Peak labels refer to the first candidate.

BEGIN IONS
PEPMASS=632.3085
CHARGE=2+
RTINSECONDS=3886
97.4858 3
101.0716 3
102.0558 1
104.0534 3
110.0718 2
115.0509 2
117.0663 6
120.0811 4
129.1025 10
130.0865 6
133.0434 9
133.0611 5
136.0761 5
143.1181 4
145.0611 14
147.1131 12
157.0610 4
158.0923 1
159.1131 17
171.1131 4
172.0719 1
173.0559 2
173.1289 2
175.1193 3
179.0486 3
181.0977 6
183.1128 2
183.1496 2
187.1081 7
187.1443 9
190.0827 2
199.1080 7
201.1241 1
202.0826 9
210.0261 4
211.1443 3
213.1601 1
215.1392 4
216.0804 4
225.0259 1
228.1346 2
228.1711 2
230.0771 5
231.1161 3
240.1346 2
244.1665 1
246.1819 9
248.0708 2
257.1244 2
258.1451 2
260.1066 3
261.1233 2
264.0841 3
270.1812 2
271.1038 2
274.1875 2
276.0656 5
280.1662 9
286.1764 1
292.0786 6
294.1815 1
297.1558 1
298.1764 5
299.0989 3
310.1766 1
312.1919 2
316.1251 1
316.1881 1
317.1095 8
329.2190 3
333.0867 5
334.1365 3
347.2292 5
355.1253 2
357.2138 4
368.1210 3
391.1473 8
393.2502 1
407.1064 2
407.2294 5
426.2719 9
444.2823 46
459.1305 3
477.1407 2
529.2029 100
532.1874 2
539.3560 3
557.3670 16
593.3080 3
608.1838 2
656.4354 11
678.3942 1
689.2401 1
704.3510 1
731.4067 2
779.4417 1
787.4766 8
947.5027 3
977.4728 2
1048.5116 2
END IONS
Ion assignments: 147.11: y(1)+; 246.18: y(2)+; 347.23: y(3)+; 444.28: y(4)+; 557.37: y(5)+; 656.44: y(6)+; 787.48: y(7)+; 947.50: y(8)+; 145.06: b(2)+; 202.08: b(3)+; 317.11: b(4)+; 477.14: b(5)+; 608.18: b(6)+; 129.10: y(1)-H2O+; 130.09: y(1)-NH3+; 228.17: y(2)-H2O+; 329.22: y(3)-H2O+; 426.27: y(4)-H2O+; 539.36: y(5)-H2O+; 299.10: b(4)-H2O+; 459.13: b(5)-H2O+; 689.24: b(7)-H2O+; 117.07: a(2)+; 230.08: int GGD; 280.17: int PTV-H2O; 294.18: int LPT-H2O; 298.18: int PTV; 312.19: int LPT; 333.09: int GDC[Carbamidomethyl]; 391.15: int C[Carbamidomethyl]MV; 407.11: int DC[Carbamidomethyl]M; 104.05: M immonium; 133.04: C(cam) immonium
Suggested sequence: SGGDC[Carbamidomethyl]MVLPTVK
Estimated confidence: 0.99
PTMs: carbamidomethylation on C5
Chemical formula: C52H90N14O18S2
Theoretical neutral mass: 1262.5999 Da
Error: +2.0 ppm
Share of listed intensity explained: 45%
Bond coverage: 10 of 11
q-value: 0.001

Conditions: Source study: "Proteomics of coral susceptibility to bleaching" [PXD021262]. Enzymatic digestion was performed using trypsin. Fragmentation by HCD; spectra measured on Q Exactive.